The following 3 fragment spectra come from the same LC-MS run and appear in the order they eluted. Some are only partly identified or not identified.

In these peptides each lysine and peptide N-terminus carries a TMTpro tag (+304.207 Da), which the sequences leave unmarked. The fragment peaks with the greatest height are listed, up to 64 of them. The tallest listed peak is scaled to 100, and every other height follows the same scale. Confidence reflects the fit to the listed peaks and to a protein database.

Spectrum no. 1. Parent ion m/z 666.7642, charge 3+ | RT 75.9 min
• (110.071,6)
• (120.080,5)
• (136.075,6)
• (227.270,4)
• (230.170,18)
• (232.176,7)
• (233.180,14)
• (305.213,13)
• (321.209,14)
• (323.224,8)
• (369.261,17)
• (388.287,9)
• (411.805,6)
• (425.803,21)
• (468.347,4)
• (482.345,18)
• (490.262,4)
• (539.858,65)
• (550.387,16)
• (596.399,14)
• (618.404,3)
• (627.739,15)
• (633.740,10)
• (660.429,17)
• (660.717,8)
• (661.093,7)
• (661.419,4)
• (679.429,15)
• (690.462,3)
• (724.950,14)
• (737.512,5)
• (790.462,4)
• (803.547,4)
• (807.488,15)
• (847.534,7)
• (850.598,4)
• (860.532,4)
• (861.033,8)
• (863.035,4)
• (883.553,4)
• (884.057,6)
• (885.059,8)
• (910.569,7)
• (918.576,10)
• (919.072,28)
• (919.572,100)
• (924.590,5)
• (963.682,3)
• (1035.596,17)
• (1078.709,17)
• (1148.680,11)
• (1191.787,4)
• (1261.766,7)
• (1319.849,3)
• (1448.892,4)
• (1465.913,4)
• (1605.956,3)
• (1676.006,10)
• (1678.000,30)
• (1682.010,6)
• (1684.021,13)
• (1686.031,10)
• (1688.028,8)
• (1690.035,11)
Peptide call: KIVLEQEVK (25%) / KILVEQEVK (25%) / KIVELQEVK (20%) / another sequence or form (30%)
Marked peaks under the best match: 305.21 -> whole tag, 369.26 -> b1++, 425.80 -> b2++, 550.39 -> y2, 596.40 -> b5++, 660.43 -> b6++, 661.42 -> y3-H2O, 679.43 -> y3, 724.95 -> b7++, 737.51 -> b1, 790.46 -> y4-NH3, 807.49 -> y4, 850.60 -> b2, 1148.68 -> y7, 1191.79 -> b5, 1261.77 -> y8, 1319.85 -> b6, 1448.89 -> b7

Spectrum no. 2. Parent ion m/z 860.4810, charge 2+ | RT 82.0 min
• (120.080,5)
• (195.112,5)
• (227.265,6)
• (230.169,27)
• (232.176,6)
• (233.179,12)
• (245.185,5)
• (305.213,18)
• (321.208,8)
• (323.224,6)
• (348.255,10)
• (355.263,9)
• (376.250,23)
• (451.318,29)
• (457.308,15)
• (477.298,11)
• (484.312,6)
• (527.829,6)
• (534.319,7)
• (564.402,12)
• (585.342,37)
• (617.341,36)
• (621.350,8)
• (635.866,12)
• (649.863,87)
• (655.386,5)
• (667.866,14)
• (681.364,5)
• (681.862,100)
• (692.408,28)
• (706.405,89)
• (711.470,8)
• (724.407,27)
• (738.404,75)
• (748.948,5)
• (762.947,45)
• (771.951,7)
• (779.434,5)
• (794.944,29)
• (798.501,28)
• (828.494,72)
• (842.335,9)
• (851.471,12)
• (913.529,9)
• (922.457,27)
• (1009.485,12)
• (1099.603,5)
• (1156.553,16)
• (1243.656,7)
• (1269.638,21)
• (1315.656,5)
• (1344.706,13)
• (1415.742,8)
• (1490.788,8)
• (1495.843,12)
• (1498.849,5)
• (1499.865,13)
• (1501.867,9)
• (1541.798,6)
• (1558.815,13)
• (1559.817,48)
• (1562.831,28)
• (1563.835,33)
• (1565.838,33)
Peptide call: not identified

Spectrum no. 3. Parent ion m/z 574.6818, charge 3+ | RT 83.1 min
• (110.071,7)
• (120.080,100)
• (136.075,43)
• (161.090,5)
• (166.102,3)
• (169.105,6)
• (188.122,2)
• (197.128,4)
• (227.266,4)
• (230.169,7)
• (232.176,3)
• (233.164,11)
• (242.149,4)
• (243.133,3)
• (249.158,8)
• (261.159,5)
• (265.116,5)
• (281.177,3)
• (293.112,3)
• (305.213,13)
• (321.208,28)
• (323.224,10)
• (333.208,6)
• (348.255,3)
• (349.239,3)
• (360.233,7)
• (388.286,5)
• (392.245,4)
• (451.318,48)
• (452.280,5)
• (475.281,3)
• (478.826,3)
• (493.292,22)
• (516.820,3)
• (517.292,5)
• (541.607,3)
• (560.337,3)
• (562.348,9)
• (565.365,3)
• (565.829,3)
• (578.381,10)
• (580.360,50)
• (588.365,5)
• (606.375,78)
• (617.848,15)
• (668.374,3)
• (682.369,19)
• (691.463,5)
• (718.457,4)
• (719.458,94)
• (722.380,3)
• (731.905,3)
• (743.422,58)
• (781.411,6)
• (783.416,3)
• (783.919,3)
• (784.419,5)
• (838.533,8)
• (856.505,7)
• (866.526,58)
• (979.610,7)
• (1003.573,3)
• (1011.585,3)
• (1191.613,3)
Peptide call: no reliable match

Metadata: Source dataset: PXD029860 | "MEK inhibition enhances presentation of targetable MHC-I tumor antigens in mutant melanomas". Sample species: Homo sapiens. The sample: strain: SK-MEL-5; material: melanoma cells. Digestion protease: trypsin. Fragmentation was carried out by HCD, with Orbitrap Exploris 480 as the instrument.